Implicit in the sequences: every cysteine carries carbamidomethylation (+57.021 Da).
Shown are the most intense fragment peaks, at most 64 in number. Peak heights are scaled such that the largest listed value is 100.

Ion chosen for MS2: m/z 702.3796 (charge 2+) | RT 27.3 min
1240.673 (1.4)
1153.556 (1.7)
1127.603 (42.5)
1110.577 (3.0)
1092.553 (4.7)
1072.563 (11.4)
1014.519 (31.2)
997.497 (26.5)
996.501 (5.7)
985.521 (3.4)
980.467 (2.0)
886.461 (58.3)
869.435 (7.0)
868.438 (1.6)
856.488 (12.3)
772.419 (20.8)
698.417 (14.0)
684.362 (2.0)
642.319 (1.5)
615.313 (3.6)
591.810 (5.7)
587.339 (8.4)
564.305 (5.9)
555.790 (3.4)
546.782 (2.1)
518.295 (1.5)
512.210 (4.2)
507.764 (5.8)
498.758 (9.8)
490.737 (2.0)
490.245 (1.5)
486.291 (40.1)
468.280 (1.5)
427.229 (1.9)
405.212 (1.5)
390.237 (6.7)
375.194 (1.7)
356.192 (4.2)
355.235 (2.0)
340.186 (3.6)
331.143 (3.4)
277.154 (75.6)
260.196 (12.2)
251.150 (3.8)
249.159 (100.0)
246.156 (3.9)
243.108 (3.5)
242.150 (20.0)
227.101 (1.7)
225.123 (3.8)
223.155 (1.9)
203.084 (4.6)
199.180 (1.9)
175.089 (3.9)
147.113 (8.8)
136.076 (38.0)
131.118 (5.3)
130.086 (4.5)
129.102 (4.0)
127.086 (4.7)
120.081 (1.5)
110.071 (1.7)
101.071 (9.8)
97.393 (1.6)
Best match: YIIQNANTPELK (99%)
PTMs: none; Chemical formula: C63H102N16O20; From protein: TOG domain-containing protein (NEZAVI_LOCUS12259, A0A9P0HL07); Protein positions: 540-551; Species: Nezara viridula; Order not fixed by the main ion series: Y1-I2, A6-N7, P9-E10
Interpreted peaks:
1240.673 (1.4) = n/a
1153.556 (1.7) = n/a
1127.603 (42.5) = y10
1110.577 (3.0) = y10-17
1092.553 (4.7) = n/a
1072.563 (11.4) = n/a
1014.519 (31.2) = y9
997.497 (26.5) = n/a
996.501 (5.7) = y9-18
985.521 (3.4) = n/a
980.467 (2.0) = n/a
886.461 (58.3) = y8
869.435 (7.0) = y8-17
868.438 (1.6) = n/a
856.488 (12.3) = n/a
772.419 (20.8) = y7
698.417 (14.0) = n/a
684.362 (2.0) = y6-17
642.319 (1.5) = n/a
615.313 (3.6) = b5-17
591.810 (5.7) = n/a
587.339 (8.4) = y5
564.305 (5.9) = y10^2
555.790 (3.4) = y10-17^2
546.782 (2.1) = n/a
518.295 (1.5) = b4
512.210 (4.2) = n/a
507.764 (5.8) = y9^2
498.758 (9.8) = y9-18^2
490.737 (2.0) = n/a
490.245 (1.5) = n/a
486.291 (40.1) = y4
468.280 (1.5) = y4-18
427.229 (1.9) = int. IQNA
405.212 (1.5) = n/a
390.237 (6.7) = b3
375.194 (1.7) = n/a
356.192 (4.2) = int. IQN
355.235 (2.0) = int. IIQ
340.186 (3.6) = int. PEL
331.143 (3.4) = n/a
277.154 (75.6) = b2
260.196 (12.2) = y2
251.150 (3.8) = n/a
249.159 (100.0) = a2
246.156 (3.9) = n/a
243.108 (3.5) = int. QN
242.150 (20.0) = int. IQ
227.101 (1.7) = int. PE
225.123 (3.8) = n/a
223.155 (1.9) = n/a
203.084 (4.6) = n/a
199.180 (1.9) = n/a
175.089 (3.9) = n/a
147.113 (8.8) = y1
136.076 (38.0) = imm(Y)
131.118 (5.3) = n/a
130.086 (4.5) = y1-17
129.102 (4.0) = y1-18
127.086 (4.7) = n/a
120.081 (1.5) = n/a
110.071 (1.7) = n/a
101.071 (9.8) = imm(Q)
97.393 (1.6) = n/a
Looks chimeric with: AMQSEGTPLLEAR [z=2] - b2 203.084, y2 246.156, b3 331.143, y6 698.417, y8 856.488, y10 1072.563

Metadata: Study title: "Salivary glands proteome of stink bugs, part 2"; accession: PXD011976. The sample was sourced from Nezara viridula. Recorded for this sample: material: salivary glands; sex and stage: mature female; extract: soluble protein extract, trypsin digest. The protease used was trypsin. Instrument = Q Exactive Plus.